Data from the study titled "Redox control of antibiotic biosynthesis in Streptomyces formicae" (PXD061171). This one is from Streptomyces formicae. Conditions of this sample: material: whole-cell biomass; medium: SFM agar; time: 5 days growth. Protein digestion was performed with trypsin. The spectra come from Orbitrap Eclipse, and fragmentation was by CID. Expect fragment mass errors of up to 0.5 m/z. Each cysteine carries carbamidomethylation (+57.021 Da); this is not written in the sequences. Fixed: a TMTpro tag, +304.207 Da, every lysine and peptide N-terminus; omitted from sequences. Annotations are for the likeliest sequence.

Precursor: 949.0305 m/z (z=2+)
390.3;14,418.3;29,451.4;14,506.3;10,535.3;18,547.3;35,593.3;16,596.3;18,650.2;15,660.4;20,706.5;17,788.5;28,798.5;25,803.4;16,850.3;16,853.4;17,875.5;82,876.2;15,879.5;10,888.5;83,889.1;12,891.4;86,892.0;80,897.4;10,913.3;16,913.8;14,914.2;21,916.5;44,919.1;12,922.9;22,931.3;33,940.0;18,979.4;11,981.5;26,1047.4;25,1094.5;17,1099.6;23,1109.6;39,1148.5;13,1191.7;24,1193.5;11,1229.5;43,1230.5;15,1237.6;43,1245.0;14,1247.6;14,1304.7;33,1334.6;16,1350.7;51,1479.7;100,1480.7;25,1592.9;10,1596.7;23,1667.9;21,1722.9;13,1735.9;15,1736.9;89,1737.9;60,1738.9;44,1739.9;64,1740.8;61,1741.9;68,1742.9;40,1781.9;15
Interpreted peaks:
  390.3 a1
  418.3 b1
  506.3 y4
  547.3 b2
  593.3 y5
  660.4 b3
  706.5 y6
  788.5 b4
  853.4 y7
  888.5 a5
  916.5 b5
  940.0 prec-H2O 2+
  981.5 y8
  1109.6 y9
  1191.7 b7
  1237.6 y10
  1304.7 b8
  1350.7 y11
  1479.7 y12
  1480.7 y12 M+1
  1722.9 b12
Peptide call: IELQQQFLSSLMR
Confidence: very strong, 99%
Alternative assignments: none close
Error: +0.0 ppm
From protein: Cell envelope-associated transcriptional attenuator LytR-CpsA-Psr (KY5_3208, A0A291Q9M8)
Location: 254-266
Precursor neutral mass: 1896.046 Da
Order not shown by the fragments: S10-M12